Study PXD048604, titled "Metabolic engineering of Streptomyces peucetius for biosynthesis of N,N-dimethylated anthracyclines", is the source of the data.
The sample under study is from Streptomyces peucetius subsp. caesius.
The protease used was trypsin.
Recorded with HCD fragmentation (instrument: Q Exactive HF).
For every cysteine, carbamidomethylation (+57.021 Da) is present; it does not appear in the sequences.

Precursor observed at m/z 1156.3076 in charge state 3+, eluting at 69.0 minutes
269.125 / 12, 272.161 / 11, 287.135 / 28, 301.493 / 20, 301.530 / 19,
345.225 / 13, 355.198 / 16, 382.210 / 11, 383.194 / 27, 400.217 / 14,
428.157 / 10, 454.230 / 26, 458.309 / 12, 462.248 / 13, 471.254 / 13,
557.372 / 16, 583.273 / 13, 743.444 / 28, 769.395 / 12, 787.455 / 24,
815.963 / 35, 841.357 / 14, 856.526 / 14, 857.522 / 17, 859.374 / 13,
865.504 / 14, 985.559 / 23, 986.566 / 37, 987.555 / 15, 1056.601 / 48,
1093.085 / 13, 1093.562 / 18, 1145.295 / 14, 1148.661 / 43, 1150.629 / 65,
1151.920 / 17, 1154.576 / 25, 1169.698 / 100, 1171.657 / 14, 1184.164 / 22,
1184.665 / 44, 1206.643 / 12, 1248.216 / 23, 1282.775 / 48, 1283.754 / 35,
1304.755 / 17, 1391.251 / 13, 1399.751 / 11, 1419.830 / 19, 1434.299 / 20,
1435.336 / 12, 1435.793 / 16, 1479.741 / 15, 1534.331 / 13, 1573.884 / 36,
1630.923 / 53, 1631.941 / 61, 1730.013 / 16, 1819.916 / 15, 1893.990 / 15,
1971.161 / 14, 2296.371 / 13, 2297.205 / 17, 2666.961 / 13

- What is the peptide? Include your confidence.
  QSALAESGDLKAPLDAGLVGPGHILAELGEVLLGR
Conf.: high, 99%

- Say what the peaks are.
  269.125,b3-H2O
272.161,internal-SAL
287.135,b3
345.225,y3
382.210,b4-H2O
383.194,b4-NH3
400.217,b4
454.230,b5-NH3
458.309,y4
471.254,b5
557.372,y5
583.273,b6-NH3
743.444,y7
787.455,y15²⁺
815.963,y16²⁺
841.357,b9-H2O
856.526,y8
859.374,b9
865.504,y17²⁺
985.559,y9
1056.601,y10
1093.085,b23²⁺
1148.661,y23²⁺
1150.629,prec-NH3³⁺
1154.576,b12-NH3
1169.698,y11
1184.164,y24²⁺
1184.665,y24²⁺ isotope
1248.216,y25²⁺
1282.775,y12
1304.755,y26²⁺
1391.251,b29²⁺
1419.830,y13
1434.299,y29²⁺
1479.741,b15-NH3
1534.331,y31²⁺
1573.884,y15
1630.923,y16
1730.013,y17
1819.916,b19-NH3
1893.990,b20
1971.161,y20

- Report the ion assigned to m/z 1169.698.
  m/z 1169.698 is labelled y11, which refers to the last 11 residues (LAELGEVLLGR), charge 1+.

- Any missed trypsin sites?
  missed=1; after K11.